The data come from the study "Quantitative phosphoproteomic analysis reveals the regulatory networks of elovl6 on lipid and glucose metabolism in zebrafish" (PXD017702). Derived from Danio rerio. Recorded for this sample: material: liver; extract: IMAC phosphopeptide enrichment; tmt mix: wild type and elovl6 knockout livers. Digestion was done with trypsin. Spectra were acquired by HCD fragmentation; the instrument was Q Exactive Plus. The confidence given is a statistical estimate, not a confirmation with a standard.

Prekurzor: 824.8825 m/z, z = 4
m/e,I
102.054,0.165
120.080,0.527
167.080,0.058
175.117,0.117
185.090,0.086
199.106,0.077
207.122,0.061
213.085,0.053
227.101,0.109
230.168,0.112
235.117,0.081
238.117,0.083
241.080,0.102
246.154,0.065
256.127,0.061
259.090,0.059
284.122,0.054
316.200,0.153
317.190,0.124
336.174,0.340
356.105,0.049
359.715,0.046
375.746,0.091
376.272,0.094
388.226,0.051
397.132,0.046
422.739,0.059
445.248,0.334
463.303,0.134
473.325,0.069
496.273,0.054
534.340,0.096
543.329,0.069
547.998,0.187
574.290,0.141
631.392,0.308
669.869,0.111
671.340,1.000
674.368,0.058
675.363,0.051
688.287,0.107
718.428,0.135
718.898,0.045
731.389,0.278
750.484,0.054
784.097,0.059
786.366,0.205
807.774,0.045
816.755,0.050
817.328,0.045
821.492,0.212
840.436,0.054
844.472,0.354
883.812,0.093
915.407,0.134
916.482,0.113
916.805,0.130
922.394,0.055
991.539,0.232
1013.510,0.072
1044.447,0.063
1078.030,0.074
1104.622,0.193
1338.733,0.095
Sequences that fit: {"(+229.16)-IEAMGLFLPHPPPPDS(+79.97)DEEEDPEGAAAR": 0.99}
Modifications: a TMT 6/10/11-plex tag on the N-terminus and phosphorylation on S16
Elemental formula: C138[13C]4H216N34[15N]O51PS
Theoretical neutral mass: 3295.4947 Da
Bond coverage: 17 of 27
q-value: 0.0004
Order not fixed by the main ion series: I1-A3, P9-H10, P11-E18
Labelled peaks:
175.117 y1+ +R
246.154 y2+ +A
317.190 y3+ +A
388.226 y4+ +A
445.248 y5+ +G
574.290 y6+ +E
671.340 y7+ +P
336.174 y7++
786.366 y8+ +D
915.407 y9+ +E
1044.447 y10+ +E
543.329 b3+ +(+229.16)-IEA
674.368 b4+ +M
731.389 b5+ +G
844.472 b6+ +L
991.539 b7+ +F
1104.622 b8+ +L
1338.733 b10+ +PH
669.869 b10++
1013.510 b17-H3PO4++
1078.030 b18-H3PO4++
185.090 internal PD-CO
199.106 internal PE-CO
207.122 internal PH-CO
213.085 internal PD
227.101 internal PE
235.117 internal PH
241.080 internal EE-H2O
259.090 internal EE
284.122 internal PEG
102.054 immonium E
120.080 immonium F
230.168 intact tag